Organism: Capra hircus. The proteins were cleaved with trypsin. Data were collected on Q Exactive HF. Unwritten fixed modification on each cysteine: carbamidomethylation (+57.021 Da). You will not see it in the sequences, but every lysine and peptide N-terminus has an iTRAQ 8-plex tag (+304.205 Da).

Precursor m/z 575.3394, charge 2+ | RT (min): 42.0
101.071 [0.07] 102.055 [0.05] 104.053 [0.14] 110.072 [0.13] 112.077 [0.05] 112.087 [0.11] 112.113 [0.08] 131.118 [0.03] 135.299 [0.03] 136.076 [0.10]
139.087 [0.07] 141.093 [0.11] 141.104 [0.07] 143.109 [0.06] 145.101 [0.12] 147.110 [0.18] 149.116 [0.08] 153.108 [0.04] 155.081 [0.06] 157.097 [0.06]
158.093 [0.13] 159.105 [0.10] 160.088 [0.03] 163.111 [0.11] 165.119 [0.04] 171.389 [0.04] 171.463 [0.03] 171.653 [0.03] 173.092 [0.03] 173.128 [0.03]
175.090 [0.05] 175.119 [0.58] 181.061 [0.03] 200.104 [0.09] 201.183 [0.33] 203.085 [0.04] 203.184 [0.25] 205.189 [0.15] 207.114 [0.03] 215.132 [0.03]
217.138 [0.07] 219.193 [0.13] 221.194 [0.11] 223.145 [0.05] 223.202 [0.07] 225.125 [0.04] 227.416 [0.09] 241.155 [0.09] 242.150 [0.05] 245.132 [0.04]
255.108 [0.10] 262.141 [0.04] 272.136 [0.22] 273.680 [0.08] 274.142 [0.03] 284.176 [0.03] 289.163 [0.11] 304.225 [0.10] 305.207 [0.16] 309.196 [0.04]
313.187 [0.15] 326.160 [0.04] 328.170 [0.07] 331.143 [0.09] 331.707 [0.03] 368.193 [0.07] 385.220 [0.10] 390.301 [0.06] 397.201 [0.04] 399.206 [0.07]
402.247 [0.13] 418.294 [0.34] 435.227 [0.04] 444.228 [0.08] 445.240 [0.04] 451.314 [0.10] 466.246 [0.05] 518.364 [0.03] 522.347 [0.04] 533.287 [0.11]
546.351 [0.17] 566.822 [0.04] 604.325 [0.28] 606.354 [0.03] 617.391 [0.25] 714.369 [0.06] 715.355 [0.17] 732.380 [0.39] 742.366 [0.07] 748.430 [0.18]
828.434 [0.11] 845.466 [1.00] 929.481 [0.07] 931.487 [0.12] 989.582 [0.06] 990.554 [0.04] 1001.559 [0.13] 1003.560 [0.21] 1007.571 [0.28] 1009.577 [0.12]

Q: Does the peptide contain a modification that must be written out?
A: No reportable modification.

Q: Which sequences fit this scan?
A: LQAMLNR 99%

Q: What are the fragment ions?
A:
101.071  imm. Q
104.053  imm. M
112.087  imm. R-NH3
158.093  y1-NH3+
175.119  y1+
272.136  y2-NH3+
289.163  y2+
331.143  QAM internal
385.220  y3-NH3+
390.301  a1+
402.247  y3+
418.294  b1+
444.228  QAML internal
518.364  a2+
533.287  y4+
546.351  b2+
566.822  parent-NH3++
604.325  y5+
617.391  b3+
715.355  y6-NH3+
732.380  y6+
748.430  b4+

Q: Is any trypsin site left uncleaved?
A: Missed sites: 0.

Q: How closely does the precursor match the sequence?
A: The calculated m/z is 575.3394, so the error is 0.0 ppm.

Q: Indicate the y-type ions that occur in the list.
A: y1, y2, y3, y4, y5 and y6.